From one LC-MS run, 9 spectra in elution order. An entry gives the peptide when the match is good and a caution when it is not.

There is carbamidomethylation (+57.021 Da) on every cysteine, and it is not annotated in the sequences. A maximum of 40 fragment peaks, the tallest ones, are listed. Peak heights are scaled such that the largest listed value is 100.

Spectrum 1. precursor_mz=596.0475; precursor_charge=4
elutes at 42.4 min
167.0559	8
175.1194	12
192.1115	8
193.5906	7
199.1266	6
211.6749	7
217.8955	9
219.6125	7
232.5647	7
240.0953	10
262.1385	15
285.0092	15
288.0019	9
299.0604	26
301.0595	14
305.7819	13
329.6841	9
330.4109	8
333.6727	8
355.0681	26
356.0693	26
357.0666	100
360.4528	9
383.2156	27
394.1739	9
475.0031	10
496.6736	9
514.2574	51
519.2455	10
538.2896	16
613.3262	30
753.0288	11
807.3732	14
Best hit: ERLDYQHTEKPEELVMHAR, probability 60%
Peaks accounted for: 175.1194 (y1+); 192.1115 (y3++); 383.2156 (y3+); 613.3262 (y5+)

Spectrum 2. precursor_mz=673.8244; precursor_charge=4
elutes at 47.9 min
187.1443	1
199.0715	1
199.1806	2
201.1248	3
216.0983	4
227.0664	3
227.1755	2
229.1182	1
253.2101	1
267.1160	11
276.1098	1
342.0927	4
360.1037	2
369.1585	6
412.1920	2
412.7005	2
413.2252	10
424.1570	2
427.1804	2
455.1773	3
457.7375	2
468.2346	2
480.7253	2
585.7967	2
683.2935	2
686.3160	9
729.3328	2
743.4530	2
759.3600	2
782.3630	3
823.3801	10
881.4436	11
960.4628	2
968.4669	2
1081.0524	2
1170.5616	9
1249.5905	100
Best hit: EDDLLIITADHGNDPIHHGTDHTR, probability 90%
Calculated mass: 2691.2637 Da; Residues the ladder does not order: E1-D3, L4-D14, P15-I16, G19-D21, H22-R24
Peaks accounted for: 227.0664 (b2-H2O+); 342.0927 (b3-H2O+); 360.1037 (b3+); 412.1920 (y7++); 413.2252 (y3+); 424.1570 (DHGN internal); 455.1773 (b4-H2O+); 480.7253 (y8++); 585.7967 (y10++); 686.3160 (y6+); 823.3801 (y7+); 1170.5616 (y10+)

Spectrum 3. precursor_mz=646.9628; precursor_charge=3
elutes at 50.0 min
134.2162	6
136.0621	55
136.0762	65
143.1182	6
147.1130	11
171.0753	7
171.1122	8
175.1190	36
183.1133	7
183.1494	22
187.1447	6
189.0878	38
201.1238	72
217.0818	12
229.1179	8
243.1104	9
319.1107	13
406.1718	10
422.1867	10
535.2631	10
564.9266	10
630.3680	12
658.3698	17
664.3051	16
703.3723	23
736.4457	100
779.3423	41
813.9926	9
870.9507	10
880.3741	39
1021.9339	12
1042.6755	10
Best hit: DIGGQSTTAEVTDEICSR, probability 90%
Calculated mass: 1937.8636 Da; Residues the ladder does not order: D1-I2, G3-V11, C16-S17
Peaks accounted for: 175.1190 (y1+); 201.1238 (a2+); 229.1179 (b2+); 243.1104 (GGQ internal); 422.1867 (y3+); 535.2631 (y4+); 664.3051 (y5+); 779.3423 (y6+); 880.3741 (y7+)

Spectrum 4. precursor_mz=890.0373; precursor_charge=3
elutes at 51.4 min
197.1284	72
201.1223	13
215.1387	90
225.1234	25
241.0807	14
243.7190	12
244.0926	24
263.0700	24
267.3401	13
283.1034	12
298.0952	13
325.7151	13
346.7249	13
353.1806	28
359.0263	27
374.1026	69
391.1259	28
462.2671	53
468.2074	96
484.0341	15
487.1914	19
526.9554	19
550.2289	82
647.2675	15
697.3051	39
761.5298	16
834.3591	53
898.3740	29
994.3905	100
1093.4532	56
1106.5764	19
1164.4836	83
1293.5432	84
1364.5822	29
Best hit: EIQDM(+15.99)IEEDGQAEAVCHFCNEK, probability 90%
Calculated mass: 2667.0887 Da; Residues the ladder does not order: E1-Q11, C19-K22
Peaks accounted for: 215.1387 (a2+); 225.1234 (b2-H2O+); 244.0926 (QD internal); 263.0700 (DM(+15.99) internal); 298.0952 (CH internal); 353.1806 (b3-H2O+); 468.2074 (b4-H2O+); 550.2289 (y4+); 647.2675 (y10++); 697.3051 (y5+); 834.3591 (y6+); 994.3905 (y7+); 1093.4532 (y8+); 1164.4836 (y9+); 1293.5432 (y10+); 1364.5822 (y11+)

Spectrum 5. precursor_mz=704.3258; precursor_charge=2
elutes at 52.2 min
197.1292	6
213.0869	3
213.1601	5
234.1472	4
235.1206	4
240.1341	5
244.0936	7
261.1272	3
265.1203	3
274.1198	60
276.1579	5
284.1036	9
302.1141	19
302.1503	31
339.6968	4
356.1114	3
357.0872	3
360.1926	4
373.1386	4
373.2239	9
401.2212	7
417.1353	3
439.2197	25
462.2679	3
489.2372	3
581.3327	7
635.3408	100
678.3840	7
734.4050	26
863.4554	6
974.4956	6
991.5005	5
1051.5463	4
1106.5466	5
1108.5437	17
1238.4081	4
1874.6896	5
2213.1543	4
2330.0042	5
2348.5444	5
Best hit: DWDQEVPVYEK, probability 99%
Calculated mass: 1406.6354 Da; Residues the ladder does not order: D1-W2, P7-V8, E10-K11
Peaks accounted for: 197.1292 (VP internal); 244.0936 (DQ internal); 274.1198 (a2+); 276.1579 (y2+); 284.1036 (b2-H2O+); 302.1141 (b2+); 360.1926 (PVY internal); 373.1386 (DQE internal); 417.1353 (b3+); 439.2197 (y3+); 489.2372 (PVYE internal); 635.3408 (y5+); 734.4050 (y6+); 863.4554 (y7+); 974.4956 (y8-NH3+); 991.5005 (y8+); 1106.5466 (y9+)

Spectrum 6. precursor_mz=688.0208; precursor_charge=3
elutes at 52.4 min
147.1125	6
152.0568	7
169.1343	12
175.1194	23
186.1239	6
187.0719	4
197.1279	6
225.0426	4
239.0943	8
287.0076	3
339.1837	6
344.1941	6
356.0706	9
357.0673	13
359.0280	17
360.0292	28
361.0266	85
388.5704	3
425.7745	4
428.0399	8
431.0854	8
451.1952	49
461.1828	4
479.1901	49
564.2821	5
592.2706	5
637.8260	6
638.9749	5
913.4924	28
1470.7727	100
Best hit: (-17.03)-QETHLPVFVDVTHSTGRR, probability 90%
Calculated mass: 2061.0392 Da; Residues the ladder does not order: Q1-H4, P6-V7, F8-D10, V11-R17
Peaks accounted for: 169.1343 (PV-CO internal); 175.1194 (y1+); 197.1279 (PV internal); 344.1941 (PVF internal); 451.1952 (a4+); 461.1828 (b4-H2O+); 479.1901 (b4+); 592.2706 (b5+); 637.8260 (y11++); 913.4924 (y8+); 1470.7727 (y13+)

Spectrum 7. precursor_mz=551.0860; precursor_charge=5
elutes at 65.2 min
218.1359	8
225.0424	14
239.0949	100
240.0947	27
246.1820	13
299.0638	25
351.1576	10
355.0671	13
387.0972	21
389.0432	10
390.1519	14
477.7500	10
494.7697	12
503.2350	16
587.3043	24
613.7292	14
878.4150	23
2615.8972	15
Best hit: DHHIIFDPFLTGNSLTDIKPEDVK, probability 60%
Peaks accounted for: 246.1820 (y2+); 390.1519 (b3+); 503.2350 (b4+); 587.3043 (y5+); 878.4150 (b7+)

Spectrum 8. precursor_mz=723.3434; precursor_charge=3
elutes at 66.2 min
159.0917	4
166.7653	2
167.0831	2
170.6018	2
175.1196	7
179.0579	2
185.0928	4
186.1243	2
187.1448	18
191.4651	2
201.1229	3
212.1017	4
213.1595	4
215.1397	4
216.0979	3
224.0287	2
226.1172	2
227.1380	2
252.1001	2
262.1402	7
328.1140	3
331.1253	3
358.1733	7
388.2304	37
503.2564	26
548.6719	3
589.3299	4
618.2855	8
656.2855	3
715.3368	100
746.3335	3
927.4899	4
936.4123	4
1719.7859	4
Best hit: TLSNEEGFESFVIPDDVGGR, probability 90%
Calculated mass: 2167.0069 Da; Residues the ladder does not order: T1-L2, S3-F11, V12-I13, V17-G19
Peaks accounted for: 175.1196 (y1+); 187.1448 (a2+); 201.1229 (LS internal); 213.1595 (VI internal); 215.1397 (b2+); 328.1140 (PDD internal); 331.1253 (SNE internal); 358.1733 (y7++); 388.2304 (y4+); 503.2564 (y5+); 618.2855 (y6+); 656.2855 (b6-H2O+); 715.3368 (y7+); 927.4899 (y9+)

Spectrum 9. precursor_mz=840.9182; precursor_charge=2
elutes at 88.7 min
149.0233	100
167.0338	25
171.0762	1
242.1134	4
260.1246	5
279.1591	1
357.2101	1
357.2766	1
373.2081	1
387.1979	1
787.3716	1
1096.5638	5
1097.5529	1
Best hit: KYDAVISGMDITPDR, probability 60%
Peaks accounted for: 387.1979 (y3+)

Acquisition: Proteomics-type runs of Bacillus samples. Sample details: organism: Bacillus sp. The digestion used trypsin.